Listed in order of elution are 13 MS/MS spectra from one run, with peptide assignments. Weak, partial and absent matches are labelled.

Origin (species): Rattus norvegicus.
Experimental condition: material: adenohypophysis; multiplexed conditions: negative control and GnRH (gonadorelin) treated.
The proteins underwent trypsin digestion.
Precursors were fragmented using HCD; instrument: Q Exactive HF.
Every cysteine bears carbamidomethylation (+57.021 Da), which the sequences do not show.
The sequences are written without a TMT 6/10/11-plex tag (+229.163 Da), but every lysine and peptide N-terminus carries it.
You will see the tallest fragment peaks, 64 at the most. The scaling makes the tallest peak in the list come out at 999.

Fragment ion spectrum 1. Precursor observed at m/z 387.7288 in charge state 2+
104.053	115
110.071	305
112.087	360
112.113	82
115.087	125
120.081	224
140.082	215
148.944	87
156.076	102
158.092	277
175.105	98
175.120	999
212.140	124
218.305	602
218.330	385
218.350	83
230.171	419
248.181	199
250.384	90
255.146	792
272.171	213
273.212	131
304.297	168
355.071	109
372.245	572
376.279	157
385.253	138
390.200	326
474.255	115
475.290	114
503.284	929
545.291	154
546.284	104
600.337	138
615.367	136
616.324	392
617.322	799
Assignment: unknown

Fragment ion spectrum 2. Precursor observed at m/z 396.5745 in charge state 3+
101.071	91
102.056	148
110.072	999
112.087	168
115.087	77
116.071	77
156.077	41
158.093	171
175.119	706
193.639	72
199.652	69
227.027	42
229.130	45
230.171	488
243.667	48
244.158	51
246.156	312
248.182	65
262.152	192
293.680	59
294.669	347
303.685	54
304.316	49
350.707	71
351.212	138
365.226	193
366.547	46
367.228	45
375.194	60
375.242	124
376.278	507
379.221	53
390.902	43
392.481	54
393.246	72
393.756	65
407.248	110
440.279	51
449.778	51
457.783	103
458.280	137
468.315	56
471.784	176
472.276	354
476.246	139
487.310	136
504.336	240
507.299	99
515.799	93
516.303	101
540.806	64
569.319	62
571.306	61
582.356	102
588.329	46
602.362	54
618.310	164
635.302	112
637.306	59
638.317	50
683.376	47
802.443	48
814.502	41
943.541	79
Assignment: RAENLISR
Est. probability: 85%
Competing matches: RVNLTEAR 10%
The evidence is split between these peptides.
Chemical formula: C47[13C]4H91N16[15N]O15; Calculated monoisotopic mass: 1186.6985 Da; Share of listed intensity explained: 31%; Cleavages seen: 6 of 7; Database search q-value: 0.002; Residues whose order the peaks leave open: A2-E3
Assigned peaks, taking the likeliest candidate:
101.071	91	none
102.056	148	Imm-E
110.072	999	none
112.087	168	Imm-R-NH3
115.087	77	none
116.071	77	none
156.077	41	none
158.093	171	y1-NH3
175.119	706	y1
193.639	72	b1++
199.652	69	none
227.027	42	none
229.130	45	none
230.171	488	tag ion
243.667	48	none
244.158	51	none
246.156	312	none
248.182	65	none
262.152	192	y2
293.680	59	b3++
294.669	347	none
303.685	54	none
304.316	49	none
350.707	71	b4++
351.212	138	none
365.226	193	none
366.547	46	none
367.228	45	none
375.194	60	none
375.242	124	y3
376.278	507	none
379.221	53	none
390.902	43	precursor-NH3+++
392.481	54	none
393.246	72	none
393.756	65	none
407.248	110	b5++
440.279	51	b2-NH3
449.778	51	none
457.783	103	none
458.280	137	none
468.315	56	none
471.784	176	none
472.276	354	none
476.246	139	none
487.310	136	none
504.336	240	none
507.299	99	b7++
515.799	93	none
516.303	101	none
540.806	64	none
569.319	62	b3-NH3
571.306	61	none
582.356	102	none
588.329	46	none
602.362	54	y5
618.310	164	none
635.302	112	none
637.306	59	none
638.317	50	none
683.376	47	b4-NH3
802.443	48	y7
814.502	41	none
943.541	79	none

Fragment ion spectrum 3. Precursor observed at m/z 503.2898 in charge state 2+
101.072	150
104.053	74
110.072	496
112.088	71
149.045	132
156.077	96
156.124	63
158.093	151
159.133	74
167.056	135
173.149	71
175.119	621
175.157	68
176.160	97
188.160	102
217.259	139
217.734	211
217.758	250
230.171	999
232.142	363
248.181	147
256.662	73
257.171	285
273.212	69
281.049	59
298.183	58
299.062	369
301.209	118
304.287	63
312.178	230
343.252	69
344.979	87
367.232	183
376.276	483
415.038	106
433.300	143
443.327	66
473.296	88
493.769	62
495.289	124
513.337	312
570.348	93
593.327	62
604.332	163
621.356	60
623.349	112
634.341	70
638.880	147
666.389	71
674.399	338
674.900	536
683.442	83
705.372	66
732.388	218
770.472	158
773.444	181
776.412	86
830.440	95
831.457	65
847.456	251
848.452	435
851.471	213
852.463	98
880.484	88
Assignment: AATMQVR
Est. probability: 85%
Chemical formula: C39[13C]4H77N12[15N]O12S; Calculated monoisotopic mass: 1004.5640 Da; Share of listed intensity explained: 26%; Cleavages seen: 6 of 6; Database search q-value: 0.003; Residues whose order the peaks leave open: none
Assigned peaks:
101.072	150	Imm-Q
104.053	74	Imm-M
110.072	496	none
112.088	71	Imm-R-NH3
149.045	132	none
156.077	96	none
156.124	63	none
158.093	151	y1-NH3
159.133	74	none
167.056	135	none
173.149	71	none
175.119	621	y1
175.157	68	none
176.160	97	none
188.160	102	none
217.259	139	none
217.734	211	none
217.758	250	none
230.171	999	tag ion
232.142	363	none
248.181	147	none
256.662	73	none
257.171	285	none
273.212	69	a1
281.049	59	none
298.183	58	none
299.062	369	none
301.209	118	b1
304.287	63	none
312.178	230	none
343.252	69	none
344.979	87	none
367.232	183	none
376.276	483	none
415.038	106	none
433.300	143	none
443.327	66	none
473.296	88	b3
493.769	62	none
495.289	124	none
513.337	312	none
570.348	93	none
593.327	62	none
604.332	163	b4
621.356	60	none
623.349	112	none
634.341	70	y5
638.880	147	none
666.389	71	none
674.399	338	none
674.900	536	none
683.442	83	none
705.372	66	y6
732.388	218	b5
770.472	158	none
773.444	181	none
776.412	86	none
830.440	95	none
831.457	65	b6
847.456	251	none
848.452	435	none
851.471	213	none
852.463	98	none
880.484	88	none

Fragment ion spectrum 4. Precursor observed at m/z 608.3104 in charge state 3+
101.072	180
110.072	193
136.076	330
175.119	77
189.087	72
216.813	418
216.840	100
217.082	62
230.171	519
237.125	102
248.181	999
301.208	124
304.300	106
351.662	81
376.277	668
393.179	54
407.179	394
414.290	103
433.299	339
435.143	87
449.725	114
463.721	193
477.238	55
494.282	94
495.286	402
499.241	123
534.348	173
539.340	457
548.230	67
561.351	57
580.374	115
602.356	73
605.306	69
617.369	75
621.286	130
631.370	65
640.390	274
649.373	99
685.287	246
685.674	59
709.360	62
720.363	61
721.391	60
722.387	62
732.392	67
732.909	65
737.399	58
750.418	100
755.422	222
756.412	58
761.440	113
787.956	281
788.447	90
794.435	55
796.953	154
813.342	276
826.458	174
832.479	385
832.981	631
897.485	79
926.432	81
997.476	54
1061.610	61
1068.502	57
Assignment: unassigned

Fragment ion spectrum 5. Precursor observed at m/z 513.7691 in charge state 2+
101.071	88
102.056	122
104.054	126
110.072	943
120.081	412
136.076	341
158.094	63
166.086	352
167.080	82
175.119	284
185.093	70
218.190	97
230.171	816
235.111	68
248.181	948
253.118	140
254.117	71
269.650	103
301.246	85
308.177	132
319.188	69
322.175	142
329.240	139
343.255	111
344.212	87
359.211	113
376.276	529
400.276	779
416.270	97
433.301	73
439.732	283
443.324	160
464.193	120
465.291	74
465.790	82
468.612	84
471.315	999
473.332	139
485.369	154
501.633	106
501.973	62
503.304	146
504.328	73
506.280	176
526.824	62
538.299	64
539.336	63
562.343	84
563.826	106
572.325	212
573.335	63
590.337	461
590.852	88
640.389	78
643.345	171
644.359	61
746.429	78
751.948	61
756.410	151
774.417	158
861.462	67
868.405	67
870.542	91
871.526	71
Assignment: none found

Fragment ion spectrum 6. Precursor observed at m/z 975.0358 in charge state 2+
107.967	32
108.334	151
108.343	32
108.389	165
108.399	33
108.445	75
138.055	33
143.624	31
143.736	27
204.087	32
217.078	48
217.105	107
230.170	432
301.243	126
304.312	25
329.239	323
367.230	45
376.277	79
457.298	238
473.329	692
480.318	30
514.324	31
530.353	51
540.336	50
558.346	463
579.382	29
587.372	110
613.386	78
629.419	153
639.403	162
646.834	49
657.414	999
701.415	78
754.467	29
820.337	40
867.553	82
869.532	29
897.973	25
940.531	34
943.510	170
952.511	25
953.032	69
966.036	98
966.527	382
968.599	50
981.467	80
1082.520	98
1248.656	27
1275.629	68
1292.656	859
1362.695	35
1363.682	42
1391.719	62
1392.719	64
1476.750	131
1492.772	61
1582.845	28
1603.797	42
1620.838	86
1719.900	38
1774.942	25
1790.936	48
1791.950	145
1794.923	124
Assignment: none found

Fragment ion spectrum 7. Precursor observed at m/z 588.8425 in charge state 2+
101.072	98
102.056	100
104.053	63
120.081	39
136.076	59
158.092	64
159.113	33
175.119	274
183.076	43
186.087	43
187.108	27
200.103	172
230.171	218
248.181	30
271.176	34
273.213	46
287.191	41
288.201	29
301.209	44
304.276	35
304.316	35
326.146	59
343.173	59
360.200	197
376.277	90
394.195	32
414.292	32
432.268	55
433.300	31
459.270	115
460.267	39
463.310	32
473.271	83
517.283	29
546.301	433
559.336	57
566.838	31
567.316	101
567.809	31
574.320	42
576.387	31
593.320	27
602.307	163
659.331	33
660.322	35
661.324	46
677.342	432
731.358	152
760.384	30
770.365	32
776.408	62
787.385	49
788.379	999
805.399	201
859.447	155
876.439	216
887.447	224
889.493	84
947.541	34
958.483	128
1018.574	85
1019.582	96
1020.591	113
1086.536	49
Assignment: no peptide assigned
A peptide near this m/z would explain some peaks: GWEEGVAQMSVGQR (3+, m/z 588.30): y1 175.119, y3 360.200, y4 459.270, b2 473.271, y5 546.301, y6 677.342, b4 731.358, b5 788.379, y7 805.399, y8 876.439, b6 887.447, b7 958.483, b8 1086.536

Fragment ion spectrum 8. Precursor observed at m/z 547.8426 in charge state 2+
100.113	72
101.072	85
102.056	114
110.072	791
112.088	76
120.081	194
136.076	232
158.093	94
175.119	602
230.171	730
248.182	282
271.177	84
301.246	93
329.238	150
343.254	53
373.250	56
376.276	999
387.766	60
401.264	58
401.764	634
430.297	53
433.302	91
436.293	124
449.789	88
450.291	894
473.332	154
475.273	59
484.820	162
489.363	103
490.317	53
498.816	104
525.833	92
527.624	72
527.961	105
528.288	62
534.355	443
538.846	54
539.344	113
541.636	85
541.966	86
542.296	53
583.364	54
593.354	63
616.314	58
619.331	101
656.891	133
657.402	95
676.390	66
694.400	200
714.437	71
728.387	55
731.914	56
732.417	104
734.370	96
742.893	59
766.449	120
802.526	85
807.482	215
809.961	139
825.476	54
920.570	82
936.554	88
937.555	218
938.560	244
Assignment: VTYTLLR
Est. probability: 55%
Competing matches: VTYTILR 15%
The I/L forms fit the peaks equally well.
Assigned peaks, taking the likeliest candidate:
100.113	72	none
101.072	85	none
102.056	114	none
110.072	791	none
112.088	76	Imm-R-NH3
120.081	194	none
136.076	232	Imm-Y
158.093	94	y1-NH3
175.119	602	y1
230.171	730	tag ion
248.182	282	none
271.177	84	y2-NH3
301.246	93	a1
329.238	150	b1
343.254	53	none
373.250	56	none
376.276	999	none
387.766	60	none
401.264	58	none
401.764	634	none
430.297	53	none
433.302	91	none
436.293	124	none
449.789	88	none
450.291	894	none
473.332	154	none
475.273	59	none
484.820	162	none
489.363	103	none
490.317	53	none
498.816	104	none
525.833	92	none
527.624	72	none
527.961	105	none
528.288	62	none
534.355	443	none
538.846	54	precursor-H2O++
539.344	113	none
541.636	85	none
541.966	86	none
542.296	53	none
583.364	54	none
593.354	63	b3
616.314	58	none
619.331	101	none
656.891	133	none
657.402	95	none
676.390	66	b4-H2O
694.400	200	b4
714.437	71	none
728.387	55	none
731.914	56	none
732.417	104	none
734.370	96	none
742.893	59	none
766.449	120	y6
802.526	85	none
807.482	215	b5
809.961	139	none
825.476	54	none
920.570	82	b6
936.554	88	none
937.555	218	none
938.560	244	none

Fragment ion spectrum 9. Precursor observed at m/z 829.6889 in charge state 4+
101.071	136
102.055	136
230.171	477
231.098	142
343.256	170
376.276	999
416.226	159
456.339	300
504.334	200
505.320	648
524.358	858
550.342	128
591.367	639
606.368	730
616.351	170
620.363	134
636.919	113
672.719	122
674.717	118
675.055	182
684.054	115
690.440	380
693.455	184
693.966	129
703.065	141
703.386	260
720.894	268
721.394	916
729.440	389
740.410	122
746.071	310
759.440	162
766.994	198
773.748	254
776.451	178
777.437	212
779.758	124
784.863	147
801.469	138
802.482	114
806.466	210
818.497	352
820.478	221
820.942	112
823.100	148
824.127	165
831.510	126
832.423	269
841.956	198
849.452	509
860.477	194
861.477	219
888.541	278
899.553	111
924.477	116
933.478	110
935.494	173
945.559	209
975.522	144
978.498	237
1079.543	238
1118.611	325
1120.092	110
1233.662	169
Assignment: unidentified

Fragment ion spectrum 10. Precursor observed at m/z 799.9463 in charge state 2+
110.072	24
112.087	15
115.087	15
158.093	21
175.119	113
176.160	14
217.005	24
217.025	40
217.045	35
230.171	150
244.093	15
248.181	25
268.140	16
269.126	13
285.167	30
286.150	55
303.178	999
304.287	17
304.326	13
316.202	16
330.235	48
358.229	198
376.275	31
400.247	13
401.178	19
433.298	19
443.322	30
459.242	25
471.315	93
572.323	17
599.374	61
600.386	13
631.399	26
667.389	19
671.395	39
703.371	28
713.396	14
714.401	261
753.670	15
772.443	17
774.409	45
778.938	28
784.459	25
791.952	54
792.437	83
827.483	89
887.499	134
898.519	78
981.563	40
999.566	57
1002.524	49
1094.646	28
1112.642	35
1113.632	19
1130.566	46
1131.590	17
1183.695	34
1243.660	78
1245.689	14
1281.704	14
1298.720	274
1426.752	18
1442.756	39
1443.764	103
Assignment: no confident match

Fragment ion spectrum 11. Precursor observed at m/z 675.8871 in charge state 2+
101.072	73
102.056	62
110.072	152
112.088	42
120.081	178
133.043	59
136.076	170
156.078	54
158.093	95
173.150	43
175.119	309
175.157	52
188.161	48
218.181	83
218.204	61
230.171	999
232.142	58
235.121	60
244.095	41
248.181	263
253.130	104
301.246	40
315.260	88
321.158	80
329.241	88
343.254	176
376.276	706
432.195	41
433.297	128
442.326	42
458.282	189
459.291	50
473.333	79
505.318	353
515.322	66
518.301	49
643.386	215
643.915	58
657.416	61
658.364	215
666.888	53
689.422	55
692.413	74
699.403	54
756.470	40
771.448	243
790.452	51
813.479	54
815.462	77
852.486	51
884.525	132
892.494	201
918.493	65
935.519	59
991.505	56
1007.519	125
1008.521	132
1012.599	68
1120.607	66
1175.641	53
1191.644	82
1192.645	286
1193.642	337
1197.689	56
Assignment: none found

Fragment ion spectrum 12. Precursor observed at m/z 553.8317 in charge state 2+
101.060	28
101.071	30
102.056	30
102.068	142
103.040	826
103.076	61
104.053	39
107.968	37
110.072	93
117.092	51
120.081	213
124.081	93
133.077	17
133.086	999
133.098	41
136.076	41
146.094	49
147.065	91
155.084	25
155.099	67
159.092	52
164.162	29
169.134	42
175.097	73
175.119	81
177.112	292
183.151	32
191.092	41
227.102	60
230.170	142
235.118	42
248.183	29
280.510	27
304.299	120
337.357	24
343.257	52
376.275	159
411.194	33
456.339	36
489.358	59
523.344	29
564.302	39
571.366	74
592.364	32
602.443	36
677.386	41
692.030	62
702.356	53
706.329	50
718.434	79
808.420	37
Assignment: no peptide assigned

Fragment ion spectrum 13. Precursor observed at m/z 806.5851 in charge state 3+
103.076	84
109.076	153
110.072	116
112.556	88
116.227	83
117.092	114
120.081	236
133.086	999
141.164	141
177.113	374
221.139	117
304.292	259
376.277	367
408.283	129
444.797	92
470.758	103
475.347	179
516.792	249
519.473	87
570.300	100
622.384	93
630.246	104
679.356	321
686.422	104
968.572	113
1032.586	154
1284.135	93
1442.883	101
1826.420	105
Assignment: unassigned